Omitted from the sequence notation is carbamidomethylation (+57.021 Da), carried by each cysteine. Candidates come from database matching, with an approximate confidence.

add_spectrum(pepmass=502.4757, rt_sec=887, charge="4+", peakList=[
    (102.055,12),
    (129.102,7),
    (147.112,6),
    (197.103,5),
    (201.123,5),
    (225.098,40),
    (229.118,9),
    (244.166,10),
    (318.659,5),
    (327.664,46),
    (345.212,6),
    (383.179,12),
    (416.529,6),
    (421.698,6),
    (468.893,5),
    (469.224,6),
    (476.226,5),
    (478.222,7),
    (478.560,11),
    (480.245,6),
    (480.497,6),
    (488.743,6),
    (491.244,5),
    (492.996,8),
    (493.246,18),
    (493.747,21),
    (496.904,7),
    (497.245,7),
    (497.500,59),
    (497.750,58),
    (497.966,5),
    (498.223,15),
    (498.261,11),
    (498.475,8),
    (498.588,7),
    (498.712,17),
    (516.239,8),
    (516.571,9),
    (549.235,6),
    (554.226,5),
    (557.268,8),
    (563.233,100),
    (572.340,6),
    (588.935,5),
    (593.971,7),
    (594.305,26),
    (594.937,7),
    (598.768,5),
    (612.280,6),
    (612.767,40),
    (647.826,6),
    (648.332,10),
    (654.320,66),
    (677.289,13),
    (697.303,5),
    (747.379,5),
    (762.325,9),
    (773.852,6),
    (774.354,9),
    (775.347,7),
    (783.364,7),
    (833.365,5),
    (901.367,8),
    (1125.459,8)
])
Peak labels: {"102.06": "imm(E)", "129.10": "y1-H2O", "147.11": "y1", "197.10": "a2", "201.12": "int(EV-CO)", "225.10": "b2", "229.12": "int(EV)", "318.66": "y6-H2O++", "327.66": "y6++", "383.18": "y7-H2O++", "478.56": "y13+++", "498.22": "precursor-NH3++++", "498.48": "precursor-NH3++++ isotope", "498.71": "b9++", "554.23": "b10-H2O++", "557.27": "y5", "563.23": "b10++", "594.94": "y16+++", "612.77": "b11++", "654.32": "y6", "677.29": "b12++", "783.36": "y7", "1125.46": "b10"}
Candidate peptides:
1. SHPDHSTYAEVEPSGHEK - secure, 99%
Explained intensity: 52%
Residues the ladder does not order: S1-H2, P3-H5, S6-A9, S14-E17

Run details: Recorded for this sample: run type: standard. Fragmentation method: HCD. No biological sample was used; the peptides were synthesised.